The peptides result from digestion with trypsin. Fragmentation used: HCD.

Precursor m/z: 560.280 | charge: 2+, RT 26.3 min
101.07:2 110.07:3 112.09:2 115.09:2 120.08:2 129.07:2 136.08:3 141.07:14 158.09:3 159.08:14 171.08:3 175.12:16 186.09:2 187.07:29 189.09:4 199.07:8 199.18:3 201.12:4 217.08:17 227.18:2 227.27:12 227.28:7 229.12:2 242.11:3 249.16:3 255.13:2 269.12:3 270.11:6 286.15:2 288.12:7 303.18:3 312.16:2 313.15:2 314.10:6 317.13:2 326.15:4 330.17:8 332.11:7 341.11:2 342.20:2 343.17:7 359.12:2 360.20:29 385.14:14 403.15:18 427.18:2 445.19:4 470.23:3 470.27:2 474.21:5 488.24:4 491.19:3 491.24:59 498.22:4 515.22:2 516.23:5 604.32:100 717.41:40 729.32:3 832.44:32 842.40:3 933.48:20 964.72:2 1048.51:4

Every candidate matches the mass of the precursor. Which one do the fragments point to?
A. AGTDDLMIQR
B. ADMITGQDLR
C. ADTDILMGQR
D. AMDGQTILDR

C. Matched b and y fragment ions: 4 for A, 4 for B, 13 for C and 2 for D.

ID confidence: 0.99
Peaks accounted for:
- 604.32: y5
- 491.24: y4
- 717.41: y6
- 832.44: y7
- 187.07: b2
- 360.20: y3
- 933.48: y8
- 403.15: b4
- 217.08: internal DT
- 175.12: y1
- 385.14: b4-H2O
- 159.08: a2
- 330.17: internal TDI
- 199.07: internal DT-H2O
- 332.11: internal DTD
- 343.17: y3-NH3
- 288.12: b3
- 270.11: b3-H2O
- 314.10: internal DTD-H2O
- 474.21: y4-NH3
- 516.23: b5
- 488.24: a5
- 189.09: internal DT-CO
- 445.19: internal DTDI
- 1048.51: y9
- 498.22: b5-H2O
- 201.12: internal DI-CO
- 303.18: y2
- 158.09: y1-NH3
- 199.18: internal IL-CO
- 229.12: internal DI
- 342.20: internal DIL
- 227.18: internal IL
- 286.15: y2-NH3
- 312.16: internal TDI-H2O
- 317.13: internal MGQ
- 186.09: internal GQ
- 112.09: imm R-NH3
- 101.07: imm Q